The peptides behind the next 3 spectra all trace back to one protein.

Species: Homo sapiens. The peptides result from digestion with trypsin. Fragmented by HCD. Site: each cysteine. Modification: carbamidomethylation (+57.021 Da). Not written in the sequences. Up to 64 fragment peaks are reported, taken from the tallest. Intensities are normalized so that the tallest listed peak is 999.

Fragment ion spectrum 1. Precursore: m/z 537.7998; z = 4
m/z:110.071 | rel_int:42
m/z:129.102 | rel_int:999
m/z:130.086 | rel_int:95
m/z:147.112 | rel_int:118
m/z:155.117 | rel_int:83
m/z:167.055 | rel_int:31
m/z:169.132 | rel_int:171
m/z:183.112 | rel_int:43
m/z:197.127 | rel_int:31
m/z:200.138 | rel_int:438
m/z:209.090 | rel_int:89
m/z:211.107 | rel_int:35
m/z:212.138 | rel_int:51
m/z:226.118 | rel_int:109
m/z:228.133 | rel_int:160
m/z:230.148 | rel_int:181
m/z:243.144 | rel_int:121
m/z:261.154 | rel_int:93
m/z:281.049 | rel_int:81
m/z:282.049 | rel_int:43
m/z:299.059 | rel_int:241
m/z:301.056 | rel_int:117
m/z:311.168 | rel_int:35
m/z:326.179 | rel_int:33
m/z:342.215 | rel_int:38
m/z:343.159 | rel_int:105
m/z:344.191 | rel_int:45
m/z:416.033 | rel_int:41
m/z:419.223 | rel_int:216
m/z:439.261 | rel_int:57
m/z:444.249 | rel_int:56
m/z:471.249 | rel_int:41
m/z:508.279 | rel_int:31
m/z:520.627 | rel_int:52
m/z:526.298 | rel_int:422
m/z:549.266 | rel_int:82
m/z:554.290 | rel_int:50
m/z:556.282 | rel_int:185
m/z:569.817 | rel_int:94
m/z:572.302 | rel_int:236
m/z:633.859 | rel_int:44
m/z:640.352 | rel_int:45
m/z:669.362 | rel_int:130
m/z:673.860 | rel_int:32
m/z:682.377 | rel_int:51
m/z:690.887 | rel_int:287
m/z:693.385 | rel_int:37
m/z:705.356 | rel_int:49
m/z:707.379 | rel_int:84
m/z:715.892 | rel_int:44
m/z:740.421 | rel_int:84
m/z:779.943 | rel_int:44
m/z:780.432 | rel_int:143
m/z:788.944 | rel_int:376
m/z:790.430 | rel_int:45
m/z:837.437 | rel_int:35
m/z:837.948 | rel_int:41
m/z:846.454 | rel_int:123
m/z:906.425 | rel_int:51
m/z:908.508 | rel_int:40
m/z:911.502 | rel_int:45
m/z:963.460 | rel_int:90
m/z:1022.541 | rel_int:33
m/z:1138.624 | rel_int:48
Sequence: TKNIDPVNKVQNKLHSANK (99%)
Fragment assignments:
129.102 → y1-18
200.138 → NI-28 internal
526.298 → y14^3+
788.944 → y14^2+
690.887 → y12^2+
572.302 → b5
419.223 → y4
556.282 → y5
230.148 → b2
169.132 → PV-28 internal
228.133 → NI internal
780.432 → y7-17
846.454 → y15^2+
243.144 → y2-18
147.112 → y1
343.159 → NID internal
130.086 → y1-17
569.817 → y10^2+
261.154 → y2
740.421 → b13^2+
439.261 → b4-18
212.138 → b2-18
682.377 → y12-17^2+
554.290 → b5-18
1138.624 → y10
911.502 → y8
344.191 → b3
640.352 → y17^3+
633.859 → y11^2+
779.943 → y14-18^2+
110.071 → imm(H)
837.948 → y15-17^2+
342.215 → VNK internal
311.168 → PVN internal
1022.541 → y9-17
326.179 → b3-18
197.127 → PV internal

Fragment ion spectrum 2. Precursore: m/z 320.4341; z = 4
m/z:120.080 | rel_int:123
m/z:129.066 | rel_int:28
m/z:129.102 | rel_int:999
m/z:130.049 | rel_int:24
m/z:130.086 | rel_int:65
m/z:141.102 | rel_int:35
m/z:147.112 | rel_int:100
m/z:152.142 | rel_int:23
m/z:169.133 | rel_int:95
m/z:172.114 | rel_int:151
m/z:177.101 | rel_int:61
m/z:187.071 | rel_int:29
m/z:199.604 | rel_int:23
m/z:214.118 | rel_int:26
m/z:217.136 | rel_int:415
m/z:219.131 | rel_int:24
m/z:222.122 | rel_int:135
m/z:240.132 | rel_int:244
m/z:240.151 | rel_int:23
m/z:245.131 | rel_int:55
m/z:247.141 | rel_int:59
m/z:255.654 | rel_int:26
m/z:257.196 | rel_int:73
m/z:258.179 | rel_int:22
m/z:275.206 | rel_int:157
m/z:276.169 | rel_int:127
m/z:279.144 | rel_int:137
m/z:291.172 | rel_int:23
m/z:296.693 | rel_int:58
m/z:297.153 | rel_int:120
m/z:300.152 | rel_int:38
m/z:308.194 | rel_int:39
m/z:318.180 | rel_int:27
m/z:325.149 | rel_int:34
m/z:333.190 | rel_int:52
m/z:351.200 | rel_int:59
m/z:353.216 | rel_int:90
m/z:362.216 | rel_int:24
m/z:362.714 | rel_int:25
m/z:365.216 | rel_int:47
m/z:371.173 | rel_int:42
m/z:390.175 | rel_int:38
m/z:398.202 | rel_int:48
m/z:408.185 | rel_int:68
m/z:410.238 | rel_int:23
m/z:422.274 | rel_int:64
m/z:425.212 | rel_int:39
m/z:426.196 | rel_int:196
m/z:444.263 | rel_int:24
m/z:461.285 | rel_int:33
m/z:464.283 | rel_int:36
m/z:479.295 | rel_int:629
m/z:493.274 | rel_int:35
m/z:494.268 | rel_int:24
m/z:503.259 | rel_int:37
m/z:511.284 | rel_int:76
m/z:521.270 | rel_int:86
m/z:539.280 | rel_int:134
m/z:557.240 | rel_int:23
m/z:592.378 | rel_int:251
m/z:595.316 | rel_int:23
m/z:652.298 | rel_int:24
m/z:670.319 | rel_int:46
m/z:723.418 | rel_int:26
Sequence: QKGELMIGFKK (99%)
Fragment assignments:
129.102 → y1-18
479.295 → y4
592.378 → y5
240.132 → b2-17
426.196 → b4-17
275.206 → y2
539.280 → b5-17
120.080 → b2-18^2+
297.153 → b3-17
147.112 → y1
257.196 → y2-18
130.086 → y1-17
422.274 → y3
296.693 → y5^2+
333.190 → GFK internal
670.319 → b6-17
425.212 → b4-18
300.152 → GEL internal
461.285 → y4-18
318.180 → IGF internal
723.418 → y6
362.216 → y6^2+
240.151 → y4^2+
410.238 → y7-17^2+
258.179 → y2-17

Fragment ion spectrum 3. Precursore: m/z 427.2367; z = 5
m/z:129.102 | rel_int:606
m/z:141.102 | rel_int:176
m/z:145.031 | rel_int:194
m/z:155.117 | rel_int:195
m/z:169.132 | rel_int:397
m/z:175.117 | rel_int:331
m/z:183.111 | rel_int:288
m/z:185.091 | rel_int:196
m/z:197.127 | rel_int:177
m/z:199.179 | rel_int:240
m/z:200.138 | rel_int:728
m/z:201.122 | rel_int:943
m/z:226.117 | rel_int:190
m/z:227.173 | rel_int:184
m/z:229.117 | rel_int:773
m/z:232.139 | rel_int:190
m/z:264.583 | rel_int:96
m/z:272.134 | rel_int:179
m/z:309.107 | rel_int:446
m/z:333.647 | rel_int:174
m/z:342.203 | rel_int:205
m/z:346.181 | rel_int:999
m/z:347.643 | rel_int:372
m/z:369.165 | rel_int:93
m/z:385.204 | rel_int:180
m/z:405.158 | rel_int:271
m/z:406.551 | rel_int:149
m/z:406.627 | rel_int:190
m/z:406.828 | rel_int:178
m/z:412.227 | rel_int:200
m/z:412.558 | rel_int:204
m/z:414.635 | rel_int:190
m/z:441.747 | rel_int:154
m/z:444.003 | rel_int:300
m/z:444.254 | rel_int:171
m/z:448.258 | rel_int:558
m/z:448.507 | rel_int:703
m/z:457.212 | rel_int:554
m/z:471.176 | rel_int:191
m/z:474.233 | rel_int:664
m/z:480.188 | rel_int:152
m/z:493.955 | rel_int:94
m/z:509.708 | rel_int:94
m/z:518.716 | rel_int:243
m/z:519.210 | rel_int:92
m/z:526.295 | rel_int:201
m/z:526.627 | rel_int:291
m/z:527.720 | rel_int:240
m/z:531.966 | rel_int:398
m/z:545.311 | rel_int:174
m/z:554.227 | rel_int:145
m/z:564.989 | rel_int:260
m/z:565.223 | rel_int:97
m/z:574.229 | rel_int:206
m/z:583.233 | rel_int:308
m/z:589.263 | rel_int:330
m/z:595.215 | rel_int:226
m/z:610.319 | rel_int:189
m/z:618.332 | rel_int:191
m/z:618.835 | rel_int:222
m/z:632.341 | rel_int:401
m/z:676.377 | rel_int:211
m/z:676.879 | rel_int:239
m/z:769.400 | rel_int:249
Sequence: NIDPVNKVQNKLHSANKGR (99%)
Fragment assignments:
200.138 → a2
632.341 → y6
531.966 → y14^3+
175.117 → y1
564.989 → y15^3+
769.400 → y7
676.879 → y12^2+ 13C
618.835 → y11-17^2+ 13C
676.377 → y12^2+
618.332 → y11-17^2+
232.139 → y2
385.204 → y7^2+
545.311 → y5
441.747 → y8^2+
493.955 → y13^3+

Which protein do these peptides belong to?
Testis-expressed protein 9 (TEX9, Q8N6V9).

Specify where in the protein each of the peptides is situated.
TKNIDPVNKVQNKLHSANK (107-125), NIDPVNKVQNKLHSANKGR (109-127), QKGELMIGFKK (344-354).

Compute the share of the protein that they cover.
They cover 32 of 391 residues (8%).